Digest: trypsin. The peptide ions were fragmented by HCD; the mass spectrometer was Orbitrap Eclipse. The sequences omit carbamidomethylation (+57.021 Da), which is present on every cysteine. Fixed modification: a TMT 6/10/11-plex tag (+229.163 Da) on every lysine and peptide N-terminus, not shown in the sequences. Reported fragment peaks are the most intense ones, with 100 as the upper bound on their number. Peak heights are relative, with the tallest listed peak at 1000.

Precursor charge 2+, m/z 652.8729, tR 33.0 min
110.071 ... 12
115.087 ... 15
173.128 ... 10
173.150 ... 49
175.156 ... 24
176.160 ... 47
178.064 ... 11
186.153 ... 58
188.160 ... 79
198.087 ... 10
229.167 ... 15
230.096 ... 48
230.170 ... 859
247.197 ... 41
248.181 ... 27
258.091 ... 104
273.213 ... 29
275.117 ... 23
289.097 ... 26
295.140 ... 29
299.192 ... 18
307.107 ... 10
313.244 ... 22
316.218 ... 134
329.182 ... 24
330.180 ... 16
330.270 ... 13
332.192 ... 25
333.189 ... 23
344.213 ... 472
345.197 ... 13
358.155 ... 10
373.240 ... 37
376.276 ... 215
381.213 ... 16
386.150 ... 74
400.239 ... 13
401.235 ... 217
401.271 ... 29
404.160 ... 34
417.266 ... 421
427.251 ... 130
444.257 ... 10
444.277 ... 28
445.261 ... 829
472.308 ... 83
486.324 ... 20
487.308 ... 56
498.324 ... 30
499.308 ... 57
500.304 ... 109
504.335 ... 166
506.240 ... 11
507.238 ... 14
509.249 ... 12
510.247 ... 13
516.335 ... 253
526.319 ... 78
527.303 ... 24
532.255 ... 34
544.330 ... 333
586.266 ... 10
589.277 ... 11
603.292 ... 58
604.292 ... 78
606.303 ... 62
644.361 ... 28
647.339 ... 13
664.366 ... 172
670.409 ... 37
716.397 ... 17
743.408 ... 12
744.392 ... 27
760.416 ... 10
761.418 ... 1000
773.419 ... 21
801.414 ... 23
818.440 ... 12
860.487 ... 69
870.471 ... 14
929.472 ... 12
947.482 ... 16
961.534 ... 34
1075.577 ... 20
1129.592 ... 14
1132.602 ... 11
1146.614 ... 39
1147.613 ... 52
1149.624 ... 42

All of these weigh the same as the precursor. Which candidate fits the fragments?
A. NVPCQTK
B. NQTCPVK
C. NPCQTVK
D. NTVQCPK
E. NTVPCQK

Best fit: E
How many b and y ions does each candidate match? 4 for A, 4 for B, 4 for C, 9 for D and 12 for E.

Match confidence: confident, 99%
Peak labels: internal-PC-CO at 230.096 | tag ion at 230.170 | internal-PC at 258.091 | internal-CQ at 289.097 | a1 at 316.218 | b1 at 344.213 | y1 at 376.276 | y4++ at 381.213 | internal-PCQ at 386.150 | a2 at 417.266 | b2-H2O at 427.251 | b2 at 445.261 | y2-H2O at 486.324 | y2-NH3 at 487.308 | y2 at 504.335 | a3 at 516.335 | b3-H2O at 526.319 | b3-NH3 at 527.303 | b3 at 544.330 | precursor-NH3++ at 644.361 | y3-NH3 at 647.339 | y3 at 664.366 | y4-H2O at 743.408 | y4-NH3 at 744.392 | y4 at 761.418 | a5 at 773.419 | b5 at 801.414 | y5 at 860.487 | b6 at 929.472 | y6 at 961.534